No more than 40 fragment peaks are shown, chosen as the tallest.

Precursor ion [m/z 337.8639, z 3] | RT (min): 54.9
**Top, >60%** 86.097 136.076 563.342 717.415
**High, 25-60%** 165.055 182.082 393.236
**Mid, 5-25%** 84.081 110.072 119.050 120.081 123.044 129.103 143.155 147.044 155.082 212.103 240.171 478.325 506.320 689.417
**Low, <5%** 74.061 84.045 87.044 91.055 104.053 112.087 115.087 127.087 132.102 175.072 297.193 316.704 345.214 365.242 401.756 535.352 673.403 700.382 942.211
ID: RVHLGPGLY (high)
Modified residues: none
Molecular formula: C47H74N14O11
Theoretical neutral mass: 1010.5661 Da
Precursor mass error: +3.7 ppm
Matched peaks:
immonium L/I 86.097
immonium H 110.072
immonium R-NH3 112.087
internal-GP-CO 127.087
immonium Y 136.076
internal-GP 155.082
y1 182.082
internal-GPG 212.103
a3 365.242
b3 393.236
a4 478.325
b4 506.320
b5 563.342
a7 689.417
b7 717.415

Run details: The origin of the sample is Homo sapiens. The analysis was done without digesting the sample with a protease. Source instrument: orbitrap.